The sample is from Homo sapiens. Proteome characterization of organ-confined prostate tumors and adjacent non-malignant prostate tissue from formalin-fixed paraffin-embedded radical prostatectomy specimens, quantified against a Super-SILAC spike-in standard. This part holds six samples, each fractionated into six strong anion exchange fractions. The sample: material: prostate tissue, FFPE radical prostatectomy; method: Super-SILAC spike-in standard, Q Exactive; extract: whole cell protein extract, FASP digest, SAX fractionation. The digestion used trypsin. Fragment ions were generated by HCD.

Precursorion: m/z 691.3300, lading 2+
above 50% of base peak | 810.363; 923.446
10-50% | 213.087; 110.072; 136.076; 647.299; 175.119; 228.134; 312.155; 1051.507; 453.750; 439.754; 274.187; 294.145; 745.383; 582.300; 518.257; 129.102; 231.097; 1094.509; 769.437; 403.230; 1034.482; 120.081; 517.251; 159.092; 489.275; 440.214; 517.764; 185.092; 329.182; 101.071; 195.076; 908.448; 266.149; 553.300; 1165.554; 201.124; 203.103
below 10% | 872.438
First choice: ETVQLYEDEVR via the M+1 peak (90%)
Mods: none; Theoretical neutral mass: 1379.6569 Da; Matched intensity: 64%; Backbone bonds with an ion: 9 of 10; Protein: Synemin (SYNM, O15061); Protein positions: 197-207; Species: Homo sapiens; Measured neutral mass: 1380.645 Da (M+1 peak)
Annotation: 810.363 [y6] | 923.446 [y7] | 213.087 [b2-H2O] | 136.076 [imm Y] | 647.299 [y5] | 175.119 [y1] | 228.134 [int(VQ)] | 312.155 [b3-H2O] | 1051.507 [y8] | 274.187 [y2] | 518.257 [y4] | 231.097 [b2] | 403.230 [y3] | 1034.482 [y8-NH3] | 517.251 [y8-H2O^2] | 440.214 [b4-H2O] | 329.182 [int(TVQ)] | 101.071 [imm Q] | 553.300 [b5-H2O] | 201.124 [int(TV)] | 203.103 [a2]